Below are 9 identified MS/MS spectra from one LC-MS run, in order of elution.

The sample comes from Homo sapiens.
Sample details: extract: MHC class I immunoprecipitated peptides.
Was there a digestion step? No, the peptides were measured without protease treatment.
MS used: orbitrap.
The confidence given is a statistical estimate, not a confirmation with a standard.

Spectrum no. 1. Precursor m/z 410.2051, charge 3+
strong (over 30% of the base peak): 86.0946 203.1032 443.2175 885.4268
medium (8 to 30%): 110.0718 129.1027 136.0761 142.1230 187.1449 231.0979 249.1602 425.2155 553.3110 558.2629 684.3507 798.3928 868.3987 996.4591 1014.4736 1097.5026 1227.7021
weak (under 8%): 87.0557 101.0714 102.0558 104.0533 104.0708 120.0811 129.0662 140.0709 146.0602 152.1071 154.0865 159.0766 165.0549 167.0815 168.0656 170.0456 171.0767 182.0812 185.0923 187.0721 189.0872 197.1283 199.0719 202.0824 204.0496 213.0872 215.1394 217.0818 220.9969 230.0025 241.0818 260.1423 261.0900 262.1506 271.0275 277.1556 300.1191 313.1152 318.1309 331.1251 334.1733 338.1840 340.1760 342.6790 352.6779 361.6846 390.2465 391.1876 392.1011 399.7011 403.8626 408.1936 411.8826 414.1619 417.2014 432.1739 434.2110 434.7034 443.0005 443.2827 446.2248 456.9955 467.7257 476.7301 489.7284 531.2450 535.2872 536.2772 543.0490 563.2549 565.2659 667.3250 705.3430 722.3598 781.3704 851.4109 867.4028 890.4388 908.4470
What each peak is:
182.0812 → y1 +Y
338.1840 → y2 +R
425.2155 → y3 +S
553.3110 → y4 +K
277.1556 → y4++
684.3507 → y5 +M
342.6790 → y5++
798.3928 → y6 +N
399.7011 → y6++
885.4268 → y7 +S
443.2175 → y7++
1014.4736 → y8 +E
558.2629 → y9++ +T
215.1394 → b2 +IT
667.3250 → y5-NH3
781.3704 → y6-NH3
391.1876 → y6-NH3++
868.3987 → y7-NH3
434.2110 → y7-H2O++
434.7034 → y7-NH3++
996.4591 → y8-H2O
1097.5026 → y9-H2O
197.1283 → b2-H2O
187.1449 → a2
189.0872 → int. ES-CO
199.0719 → int. ES-H2O
202.0824 → int. SN
203.1032 → int. TE-CO
213.0872 → int. TE-H2O
217.0818 → int. ES
231.0979 → int. TE
260.1423 → int. MK
300.1191 → int. TES-H2O
313.1152 → int. ESN-H2O
318.1309 → int. TES
331.1251 → int. ESN
432.1739 → int. TESN
86.0946 → immonium L/I
87.0557 → immonium N
102.0558 → immonium E
104.0533 → immonium M
136.0761 → immonium Y
Ranking:
1. ITESNMKSRY (prob. 0.99)
Elemental formula: C51H85N15O18S; Monoisotopic mass: 1227.5918 Da; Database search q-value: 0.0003; Taxon: Homo sapiens

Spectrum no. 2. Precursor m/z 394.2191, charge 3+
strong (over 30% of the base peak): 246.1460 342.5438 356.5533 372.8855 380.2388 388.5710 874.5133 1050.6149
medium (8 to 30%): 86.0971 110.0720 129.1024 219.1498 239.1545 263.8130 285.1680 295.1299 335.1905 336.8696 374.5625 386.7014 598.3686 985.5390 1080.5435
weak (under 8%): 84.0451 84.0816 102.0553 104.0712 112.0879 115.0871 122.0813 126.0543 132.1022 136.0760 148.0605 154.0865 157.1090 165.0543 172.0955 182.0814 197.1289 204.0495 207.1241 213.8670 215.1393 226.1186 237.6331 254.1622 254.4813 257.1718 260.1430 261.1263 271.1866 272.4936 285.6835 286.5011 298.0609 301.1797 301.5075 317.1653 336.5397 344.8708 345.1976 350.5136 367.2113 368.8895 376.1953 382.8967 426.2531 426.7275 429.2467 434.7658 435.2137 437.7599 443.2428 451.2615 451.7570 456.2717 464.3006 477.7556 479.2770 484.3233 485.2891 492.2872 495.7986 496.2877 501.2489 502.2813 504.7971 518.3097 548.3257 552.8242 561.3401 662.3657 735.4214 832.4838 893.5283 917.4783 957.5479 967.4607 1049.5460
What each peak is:
132.1022 → y1 +L
548.3257 → y4 +RIM(ox)
662.3657 → y5 +N
285.1680 → b2 +RQ
260.1430 → b4++ +PH
317.1653 → b5++ +N
451.7570 → b7++ +RI
1049.5460 → b8 +M(ox)
215.1393 → y2-CH4SO
261.1263 → y2-H2O
484.3233 → y4-CH4SO
598.3686 → y5-CH4SO
832.4838 → y7-CH4SO
386.7014 → b6-NH3++
443.2428 → b7-NH3++
257.1718 → a2
372.8855 → prec-CH4SO+++
84.0451 → immonium Q-NH3
86.0971 → immonium L/I
110.0720 → immonium H
112.0879 → immonium R-NH3
Ranking:
1. RQPHNRIM(ox)L (prob. 0.90)
Elemental formula: C49H85N19O13S; Monoisotopic mass: 1179.6295 Da; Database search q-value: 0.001; Taxon: Homo sapiens

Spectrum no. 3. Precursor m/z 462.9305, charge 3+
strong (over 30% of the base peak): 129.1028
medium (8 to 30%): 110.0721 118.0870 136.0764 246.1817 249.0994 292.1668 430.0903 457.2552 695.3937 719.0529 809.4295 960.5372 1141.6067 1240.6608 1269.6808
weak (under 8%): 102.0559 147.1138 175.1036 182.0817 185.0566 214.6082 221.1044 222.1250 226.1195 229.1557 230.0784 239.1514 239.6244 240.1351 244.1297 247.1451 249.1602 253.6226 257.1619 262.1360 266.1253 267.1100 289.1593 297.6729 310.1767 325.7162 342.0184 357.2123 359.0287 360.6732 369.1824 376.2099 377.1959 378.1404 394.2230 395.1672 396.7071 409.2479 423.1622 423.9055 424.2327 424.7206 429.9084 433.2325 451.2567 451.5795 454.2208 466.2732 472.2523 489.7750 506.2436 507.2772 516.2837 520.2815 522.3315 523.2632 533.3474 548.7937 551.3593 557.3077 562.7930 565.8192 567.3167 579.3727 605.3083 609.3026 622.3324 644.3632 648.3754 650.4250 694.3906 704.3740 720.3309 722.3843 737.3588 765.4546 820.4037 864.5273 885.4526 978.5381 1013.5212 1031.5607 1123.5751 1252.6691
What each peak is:
118.0870 → y1 +V
246.1817 → y2 +K
409.2479 → y3 +Y
522.3315 → y4 +L
650.4250 → y5 +K
325.7162 → y5++
765.4546 → y6 +D
864.5273 → y7 +V
565.8192 → y9++ +HE
257.1619 → b2 +KQ
394.2230 → b3 +H
523.2632 → b4 +E
262.1360 → b4++
622.3324 → b5 +V
737.3588 → b6 +D
369.1824 → b6++
433.2325 → b7++ +K
978.5381 → b8 +L
489.7750 → b8++
1141.6067 → b9 +Y
229.1557 → y2-NH3
557.3077 → y9-NH3++
1240.6608 → y10-H2O
239.1514 → b2-H2O
240.1351 → b2-NH3
376.2099 → b3-H2O
377.1959 → b3-NH3
506.2436 → b4-NH3
253.6226 → b4-NH3++
605.3083 → b5-NH3
720.3309 → b6-NH3
360.6732 → b6-NH3++
424.2327 → b7-H2O++
424.7206 → b7-NH3++
960.5372 → b8-H2O
562.7930 → b9-NH3++
1252.6691 → b10-NH3
457.2552 → prec-NH3+++
244.1297 → int. DK
249.0994 → int. HE-H2O
266.1253 → int. QH
267.1100 → int. HE
292.1668 → int. YK
357.2123 → int. DKL
395.1672 → int. QHE
520.2815 → int. DKLY
533.3474 → int. KLYK
102.0559 → immonium E
110.0721 → immonium H
136.0764 → immonium Y
Ranking:
1. KQHEVDKLYKV (prob. 0.99)
Elemental formula: C63H103N17O18; Monoisotopic mass: 1385.7667 Da; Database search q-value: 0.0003; Taxon: Homo sapiens

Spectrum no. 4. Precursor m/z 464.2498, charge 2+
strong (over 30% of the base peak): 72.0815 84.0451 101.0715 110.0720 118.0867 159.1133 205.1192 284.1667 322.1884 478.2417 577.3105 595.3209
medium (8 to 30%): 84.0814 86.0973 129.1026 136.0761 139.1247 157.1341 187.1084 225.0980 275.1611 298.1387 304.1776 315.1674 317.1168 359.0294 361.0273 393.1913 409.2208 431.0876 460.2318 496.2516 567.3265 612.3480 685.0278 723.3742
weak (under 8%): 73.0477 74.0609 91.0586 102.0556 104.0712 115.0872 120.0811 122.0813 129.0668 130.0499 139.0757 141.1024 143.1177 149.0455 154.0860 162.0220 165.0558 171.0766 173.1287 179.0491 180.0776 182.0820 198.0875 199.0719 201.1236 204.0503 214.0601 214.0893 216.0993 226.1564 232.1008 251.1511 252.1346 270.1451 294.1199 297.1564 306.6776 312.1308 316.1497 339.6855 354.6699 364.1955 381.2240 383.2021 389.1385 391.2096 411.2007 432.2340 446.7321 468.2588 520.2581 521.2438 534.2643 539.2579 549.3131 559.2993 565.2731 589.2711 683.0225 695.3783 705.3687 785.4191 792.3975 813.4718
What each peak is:
118.0867 → y1 +V
205.1192 → y2 +S
322.1884 → b3 +ALH
409.2208 → b4 +S
496.2516 → b5 +S
595.3209 → b6 +V
723.3742 → b7 +Q
187.1084 → y2-H2O
315.1674 → y3-H2O
316.1497 → y3-NH3
304.1776 → b3-H2O
391.2096 → b4-H2O
478.2417 → b5-H2O
577.3105 → b6-H2O
705.3687 → b7-H2O
792.3975 → b8-H2O
157.1341 → a2
381.2240 → a4
468.2588 → a5
567.3265 → a6
198.0875 → int. QS-H2O
216.0993 → int. QS
225.0980 → int. HS
251.1511 → int. LH
294.1199 → int. HSS-H2O
312.1308 → int. HSS
411.2007 → int. HSSV
72.0815 → immonium V
84.0451 → immonium Q-NH3
86.0973 → immonium L/I
101.0715 → immonium Q
110.0720 → immonium H
Ranking:
1. ALHSSVQSV (prob. 0.99)
Elemental formula: C39H66N12O14; Monoisotopic mass: 926.4821 Da; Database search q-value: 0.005

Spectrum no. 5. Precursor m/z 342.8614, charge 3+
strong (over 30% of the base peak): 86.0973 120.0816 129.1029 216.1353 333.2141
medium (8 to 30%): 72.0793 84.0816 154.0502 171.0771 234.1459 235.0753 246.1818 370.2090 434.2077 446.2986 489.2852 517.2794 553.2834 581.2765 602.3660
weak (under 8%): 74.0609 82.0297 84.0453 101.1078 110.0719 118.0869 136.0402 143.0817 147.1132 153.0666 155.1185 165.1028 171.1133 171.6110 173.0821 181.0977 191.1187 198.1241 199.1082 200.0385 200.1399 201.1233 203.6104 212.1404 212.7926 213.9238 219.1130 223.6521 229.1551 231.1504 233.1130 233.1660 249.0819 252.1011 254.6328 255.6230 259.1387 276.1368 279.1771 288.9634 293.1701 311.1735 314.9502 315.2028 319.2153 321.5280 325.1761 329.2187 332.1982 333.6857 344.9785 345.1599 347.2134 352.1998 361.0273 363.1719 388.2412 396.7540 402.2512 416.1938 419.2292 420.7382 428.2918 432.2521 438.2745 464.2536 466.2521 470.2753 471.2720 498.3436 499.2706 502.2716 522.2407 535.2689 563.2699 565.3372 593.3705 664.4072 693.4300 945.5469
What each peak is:
118.0869 → y1 +V
246.1818 → y2 +K
333.2141 → y3 +S
446.2986 → y4 +I
223.6521 → y4++
593.3705 → y5 +F
664.4072 → y6 +A
396.7540 → y7++ +K
470.2753 → y8++ +M(ox)
235.0753 → b2 +SM(ox)
363.1719 → b3 +K
434.2077 → b4 +A
581.2765 → b5 +F
229.1551 → y2-NH3
315.2028 → y3-H2O
428.2918 → y4-H2O
388.2412 → y7-NH3++
438.2745 → y8-CH4SO++
171.0771 → b2-CH4SO
345.1599 → b3-H2O
173.0821 → b3-H2O++
370.2090 → b4-CH4SO
416.1938 → b4-H2O
517.2794 → b5-CH4SO
563.2699 → b5-H2O
553.2834 → a5
321.5280 → prec-CH4SO+++
329.2187 → int. ISK
332.1982 → int. AFI
419.2292 → int. AFIS
72.0793 → immonium V
84.0816 → immonium K-NH3
86.0973 → immonium L/I
101.1078 → immonium K
120.0816 → immonium F
Ranking:
1. SM(ox)KAFISKV (prob. 0.99)
Elemental formula: C46H79N11O13S; Monoisotopic mass: 1025.5580 Da; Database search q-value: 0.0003; Taxon: Homo sapiens

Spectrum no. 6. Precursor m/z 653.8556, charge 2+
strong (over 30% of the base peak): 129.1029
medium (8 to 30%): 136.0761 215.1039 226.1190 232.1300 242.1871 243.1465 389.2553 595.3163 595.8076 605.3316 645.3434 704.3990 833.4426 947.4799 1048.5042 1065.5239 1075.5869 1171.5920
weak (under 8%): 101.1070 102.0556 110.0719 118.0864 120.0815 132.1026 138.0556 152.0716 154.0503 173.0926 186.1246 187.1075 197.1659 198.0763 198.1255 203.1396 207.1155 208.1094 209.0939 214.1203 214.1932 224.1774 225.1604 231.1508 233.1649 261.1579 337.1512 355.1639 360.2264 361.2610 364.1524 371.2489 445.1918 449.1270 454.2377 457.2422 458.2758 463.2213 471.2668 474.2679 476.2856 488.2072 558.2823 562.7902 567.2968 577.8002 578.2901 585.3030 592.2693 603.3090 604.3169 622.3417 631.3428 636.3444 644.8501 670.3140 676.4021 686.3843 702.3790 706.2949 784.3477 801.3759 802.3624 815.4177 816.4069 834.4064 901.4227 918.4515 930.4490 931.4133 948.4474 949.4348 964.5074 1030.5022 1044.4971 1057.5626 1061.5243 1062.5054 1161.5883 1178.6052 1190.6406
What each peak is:
118.0864 → y1 +V
232.1300 → y2 +N
360.2264 → y3 +K
474.2679 → y4 +N
603.3090 → y5 +E
702.3790 → y6 +V
918.4515 → y8 +SE
1065.5239 → y9 +F
1178.6052 → y10 +L
242.1871 → b2 +KL
389.2553 → b3 +F
476.2856 → b4 +S
605.3316 → b5 +E
704.3990 → b6 +V
833.4426 → b7 +E
947.4799 → b8 +N
1075.5869 → b9 +K
595.3163 → b10++ +N
214.1203 → y2-H2O
215.1039 → y2-NH3
457.2422 → y4-NH3
585.3030 → y5-H2O
901.4227 → y8-NH3
1048.5042 → y9-NH3
1161.5883 → y10-NH3
224.1774 → b2-H2O
225.1604 → b2-NH3
371.2489 → b3-H2O
458.2758 → b4-H2O
686.3843 → b6-H2O
816.4069 → b7-NH3
930.4490 → b8-NH3
1057.5626 → b9-H2O
101.1070 → a1
214.1932 → a2
361.2610 → a3
676.4021 → a6
644.8501 → prec-H2O++
645.3434 → prec-NH3++
233.1649 → int. LF-CO
243.1465 → int. NK
261.1579 → int. LF
364.1524 → int. FSE
445.1918 → int. SEVE
463.2213 → int. FSEV
102.0556 → immonium E
120.0815 → immonium F
Ranking:
1. KLFSEVENKNV (prob. 0.99)
Elemental formula: C58H95N15O19; Monoisotopic mass: 1305.6929 Da; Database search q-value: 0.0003; Taxon: Homo sapiens

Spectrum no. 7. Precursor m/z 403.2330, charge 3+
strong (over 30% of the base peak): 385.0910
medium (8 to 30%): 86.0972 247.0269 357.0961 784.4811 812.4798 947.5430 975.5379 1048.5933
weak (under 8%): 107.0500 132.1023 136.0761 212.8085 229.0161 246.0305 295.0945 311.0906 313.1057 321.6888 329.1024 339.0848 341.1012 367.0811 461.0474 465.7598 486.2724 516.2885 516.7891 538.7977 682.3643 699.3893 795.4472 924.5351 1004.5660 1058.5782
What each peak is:
132.1023 → y1 +I
486.2724 → b4
321.6888 → b5++ +R
699.3893 → b6 +G
812.4798 → b7 +L
975.5379 → b8 +Y
538.7977 → b9++ +T
682.3643 → b6-NH3
795.4472 → b7-NH3
1058.5782 → b9-H2O
784.4811 → a7
947.5430 → a8
86.0972 → immonium L/I
136.0761 → immonium Y
Ranking:
1. RLTDRGLYTI (prob. 0.99)
Elemental formula: C53H90N16O16; Monoisotopic mass: 1206.6721 Da; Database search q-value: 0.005; Taxon: Homo sapiens

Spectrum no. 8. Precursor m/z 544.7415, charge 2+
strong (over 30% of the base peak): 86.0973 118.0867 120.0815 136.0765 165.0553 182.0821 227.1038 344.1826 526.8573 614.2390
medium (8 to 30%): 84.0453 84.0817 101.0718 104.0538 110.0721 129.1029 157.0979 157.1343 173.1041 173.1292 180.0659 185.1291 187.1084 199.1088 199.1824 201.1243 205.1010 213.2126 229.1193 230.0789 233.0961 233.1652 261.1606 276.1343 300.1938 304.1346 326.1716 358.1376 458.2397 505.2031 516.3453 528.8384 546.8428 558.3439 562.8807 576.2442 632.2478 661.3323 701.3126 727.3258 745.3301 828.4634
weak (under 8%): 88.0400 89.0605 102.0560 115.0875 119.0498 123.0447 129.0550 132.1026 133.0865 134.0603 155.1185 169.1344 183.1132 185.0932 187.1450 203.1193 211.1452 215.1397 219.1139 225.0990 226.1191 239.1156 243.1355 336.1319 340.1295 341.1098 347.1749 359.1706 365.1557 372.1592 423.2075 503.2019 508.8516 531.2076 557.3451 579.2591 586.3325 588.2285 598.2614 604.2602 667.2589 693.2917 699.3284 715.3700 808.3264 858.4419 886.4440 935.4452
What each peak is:
182.0821 → y1 +Y
233.0961 → b2 +TM
304.1346 → b3 +A
579.2591 → b5 +FQ
693.2917 → b6 +N
808.3264 → b7 +D
205.1010 → a2
276.1343 → a3
358.1376 → int. QND
505.2031 → int. FQND
84.0453 → immonium Q-NH3
88.0400 → immonium D
101.0718 → immonium Q
104.0538 → immonium M
120.0815 → immonium F
136.0765 → immonium Y
Ranking:
1. TMAFQNDVY (prob. 0.99)
Elemental formula: C48H69N11O16S; Monoisotopic mass: 1087.4644 Da; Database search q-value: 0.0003; Taxon: Homo sapiens

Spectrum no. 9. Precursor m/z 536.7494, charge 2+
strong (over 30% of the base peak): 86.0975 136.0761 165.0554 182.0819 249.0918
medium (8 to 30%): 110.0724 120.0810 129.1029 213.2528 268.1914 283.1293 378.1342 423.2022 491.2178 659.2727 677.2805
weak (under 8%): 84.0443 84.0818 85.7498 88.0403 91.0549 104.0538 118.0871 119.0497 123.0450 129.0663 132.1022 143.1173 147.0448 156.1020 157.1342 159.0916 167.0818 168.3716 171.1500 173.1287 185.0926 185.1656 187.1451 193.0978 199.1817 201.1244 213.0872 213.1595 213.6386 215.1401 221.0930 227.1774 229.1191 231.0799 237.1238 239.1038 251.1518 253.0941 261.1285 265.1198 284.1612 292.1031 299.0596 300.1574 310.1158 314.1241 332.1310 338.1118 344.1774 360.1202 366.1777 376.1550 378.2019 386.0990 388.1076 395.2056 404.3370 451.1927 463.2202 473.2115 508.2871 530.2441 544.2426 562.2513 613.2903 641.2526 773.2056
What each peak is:
182.0819 → y1 +Y
283.1293 → y2 +T
249.0918 → b2 +M(ox)T
378.1342 → b3 +E
491.2178 → b4 +I
562.2513 → b5 +A
677.2805 → b6 +D
265.1198 → y2-H2O
378.2019 → y3-H2O
185.0926 → b2-CH4SO
231.0799 → b2-H2O
360.1202 → b3-H2O
473.2115 → b4-H2O
544.2426 → b5-H2O
659.2727 → b6-H2O
221.0930 → a2
463.2202 → a4
187.1451 → int. LT-CO
201.1244 → int. DL-CO
215.1401 → int. LT
229.1191 → int. DL
300.1574 → int. IAD
84.0443 → immonium E-H2O
86.0975 → immonium L/I
88.0403 → immonium D
104.0538 → immonium M
136.0761 → immonium Y
Ranking:
1. M(ox)TEIADLTY (prob. 0.99)
Elemental formula: C46H73N9O18S; Monoisotopic mass: 1071.4794 Da; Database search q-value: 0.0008; Taxon: Homo sapiens